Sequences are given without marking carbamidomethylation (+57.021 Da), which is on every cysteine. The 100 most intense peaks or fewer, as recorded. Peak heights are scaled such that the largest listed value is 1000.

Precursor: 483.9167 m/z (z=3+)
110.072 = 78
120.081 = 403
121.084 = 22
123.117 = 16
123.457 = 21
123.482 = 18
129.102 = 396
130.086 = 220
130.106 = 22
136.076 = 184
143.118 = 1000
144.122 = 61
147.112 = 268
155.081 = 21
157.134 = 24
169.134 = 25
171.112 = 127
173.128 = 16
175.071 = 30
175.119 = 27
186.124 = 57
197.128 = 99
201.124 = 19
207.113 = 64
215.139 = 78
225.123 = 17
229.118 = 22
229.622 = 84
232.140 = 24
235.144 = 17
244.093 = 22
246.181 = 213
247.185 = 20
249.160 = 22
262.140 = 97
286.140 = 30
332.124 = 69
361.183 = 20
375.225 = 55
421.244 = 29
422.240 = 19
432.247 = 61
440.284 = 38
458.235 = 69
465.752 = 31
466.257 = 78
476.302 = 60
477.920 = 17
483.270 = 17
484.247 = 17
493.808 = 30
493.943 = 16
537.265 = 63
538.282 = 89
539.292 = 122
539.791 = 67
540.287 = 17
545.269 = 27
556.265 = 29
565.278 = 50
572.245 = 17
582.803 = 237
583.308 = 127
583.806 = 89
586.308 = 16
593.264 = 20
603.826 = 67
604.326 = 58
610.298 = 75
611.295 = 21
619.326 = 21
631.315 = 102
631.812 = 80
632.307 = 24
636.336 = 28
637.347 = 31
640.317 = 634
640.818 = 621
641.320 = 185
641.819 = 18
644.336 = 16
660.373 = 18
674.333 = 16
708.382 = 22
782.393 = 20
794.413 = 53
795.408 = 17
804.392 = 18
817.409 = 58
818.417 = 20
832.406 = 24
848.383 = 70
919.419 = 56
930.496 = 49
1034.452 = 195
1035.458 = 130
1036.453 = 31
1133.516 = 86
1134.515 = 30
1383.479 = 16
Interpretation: GLDSFLNRDGEVK (very strong, 99%)
Intensity explained: 65% | Backbone bonds with an ion: 9 of 12 | Organism: Homo sapiens | Observed mass: 1448.728 Da | Stretches of unproven order: G1-L2, N7-D9
Explained peaks:
- y1, 147.112
- y2, 246.181
- y3, 375.225
- y4, 432.247
- y7, 817.409
- y8, 930.496
- y8++, 465.752
- y9++, 539.292
- y10++, 582.803
- y11++, 640.317
- b2, 171.112
- b3, 286.140
- y1-H2O, 129.102
- y1-NH3, 130.086
- y11-H2O++, 631.315
- a2, 143.118
- parent-H2O+++, 477.920
- internal LD-CO, 201.124
- internal LD, 229.118
- imm. F, 120.081
- imm. F iso1, 121.084
- y1-H2O iso1, 130.106
- a2 iso1, 144.122
- y2 iso1, 247.185
- y9++ iso1, 539.791
- y9++ iso2, 540.287
- y10++ iso1, 583.308
- y10++ iso2, 583.806
- y11-H2O++ iso1, 631.812
- y11++ iso1, 640.818
- y11++ iso2, 641.320
- y11++ iso3, 641.819
- y7 iso1, 818.417

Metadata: Sampled organism(s): Homo sapiens. Conditions of this sample: clinical group: acute myeloid leukemia; method: Q Exactive LC-MS/MS. Enzyme used for proteolysis: trypsin. Which fragmentation method? HCD.